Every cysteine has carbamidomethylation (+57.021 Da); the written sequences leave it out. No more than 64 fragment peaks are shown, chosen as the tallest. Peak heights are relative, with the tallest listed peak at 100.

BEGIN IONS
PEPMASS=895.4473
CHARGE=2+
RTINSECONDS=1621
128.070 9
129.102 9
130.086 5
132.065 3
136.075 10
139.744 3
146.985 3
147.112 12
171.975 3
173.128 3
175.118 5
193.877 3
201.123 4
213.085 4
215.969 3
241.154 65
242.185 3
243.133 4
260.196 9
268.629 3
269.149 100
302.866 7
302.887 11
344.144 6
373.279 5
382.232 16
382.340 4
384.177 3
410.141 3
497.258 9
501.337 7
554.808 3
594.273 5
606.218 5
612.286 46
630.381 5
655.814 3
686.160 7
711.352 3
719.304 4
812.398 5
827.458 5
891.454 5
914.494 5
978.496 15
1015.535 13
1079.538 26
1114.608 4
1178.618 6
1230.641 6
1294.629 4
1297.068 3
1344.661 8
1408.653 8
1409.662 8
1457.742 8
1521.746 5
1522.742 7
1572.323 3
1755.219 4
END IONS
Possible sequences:
  [Delta:H(2)C(2)]-LELDDVTSNM[Oxidation]EQIIK	highly likely
Modified residues: an acetaldehyde adduct on the N-terminus and oxidation on M10 | Theoretical neutral mass: 1788.8815 Da | Bonds covered: 12 of 14 | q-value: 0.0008 | Observed mass: 1788.880 Da | Residues the ladder does not order: L1-E2, N9-M10
Fragment annotation:
- b2, 269.149
- a2, 241.154
- b5, 612.286
- y9, 1079.538
- b3, 382.232
- y8, 978.496
- y9-64, 1015.535
- y1, 147.112
- y1-18, 129.102
- y2, 260.196
- b4, 497.258
- y13-64, 1457.742
- y12 iso1, 1409.662
- y12-64, 1344.661
- y12, 1408.653
- y4, 501.337
- y13 iso1, 1522.742
- y10, 1178.618
- int(LDD), 344.144
- y8-64, 914.494
- y1-17, 130.086
- y3, 373.279
- b5-18, 594.273
- y7, 891.454
- y5, 630.381
- y13, 1521.746
- y7-64, 827.458
- b7, 812.398
- int(EL), 243.133
- y10-64, 1114.608
- int(VT), 201.123
- y2-18, 242.185
- b6, 711.352
- int(VT-28), 173.128

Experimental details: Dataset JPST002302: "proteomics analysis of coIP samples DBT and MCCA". The material is from Mus musculus. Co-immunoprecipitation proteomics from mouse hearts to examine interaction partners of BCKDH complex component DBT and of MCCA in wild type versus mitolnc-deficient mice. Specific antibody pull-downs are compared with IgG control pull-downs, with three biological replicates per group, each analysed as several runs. Experimental condition: treatment: anti-MCCA antibody pull-down. Peptides were produced with trypsin as the protease. The mass spectrometer used was Q Exactive, with HCD as the fragmentation method.